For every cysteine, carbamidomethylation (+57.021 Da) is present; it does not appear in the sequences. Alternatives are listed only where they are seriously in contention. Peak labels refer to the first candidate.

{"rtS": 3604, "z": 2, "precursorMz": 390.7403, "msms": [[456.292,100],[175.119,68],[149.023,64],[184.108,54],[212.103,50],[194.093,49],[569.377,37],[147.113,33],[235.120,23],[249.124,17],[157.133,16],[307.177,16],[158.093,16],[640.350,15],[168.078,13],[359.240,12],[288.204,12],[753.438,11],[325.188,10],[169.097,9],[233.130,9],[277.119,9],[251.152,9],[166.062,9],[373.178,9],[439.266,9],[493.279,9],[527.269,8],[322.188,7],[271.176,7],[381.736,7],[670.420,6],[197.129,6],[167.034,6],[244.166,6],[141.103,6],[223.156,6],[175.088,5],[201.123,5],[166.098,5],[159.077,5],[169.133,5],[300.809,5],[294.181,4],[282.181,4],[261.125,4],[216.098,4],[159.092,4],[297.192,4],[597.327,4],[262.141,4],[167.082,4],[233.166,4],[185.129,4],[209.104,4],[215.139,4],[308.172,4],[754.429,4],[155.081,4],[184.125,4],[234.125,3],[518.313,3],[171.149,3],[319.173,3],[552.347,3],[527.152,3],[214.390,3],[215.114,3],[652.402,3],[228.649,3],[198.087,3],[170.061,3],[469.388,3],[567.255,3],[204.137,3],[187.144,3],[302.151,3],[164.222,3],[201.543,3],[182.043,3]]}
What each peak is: internal-PA-CO 141.10, internal-AI-CO 157.13, y(1)-NH3 158.09, internal-PA 169.10, internal-T[Dehydrated]L-CO 169.13, y(1) 175.12, a(2) 184.11, internal-AI 185.13, b(2)-H2O 194.09, internal-T[Dehydrated]L 197.13, b(2) 212.10, y(4)^2 228.65, y(2)-NH3 271.18, internal-LPA 282.18, y(2) 288.20, internal-T[Dehydrated]LP 294.18, a(3) 297.19, b(3)-H2O 307.18, b(3) 325.19, y(3) 359.24, parent-H2O^2 381.74, y(4)-NH3 439.27, y(4) 456.29, b(5) 493.28, y(5)-NH3 552.35, y(5) 569.38, y(6) 652.40
Peptide matches: {"QT[Dehydrated]LPAIR": "favoured"}
Neutral mass: 779.466 Da

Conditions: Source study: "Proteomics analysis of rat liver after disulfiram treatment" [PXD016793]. Sample source (organism): Rattus norvegicus. The digesting enzyme was trypsin. Run on Q Exactive, fragmented with HCD.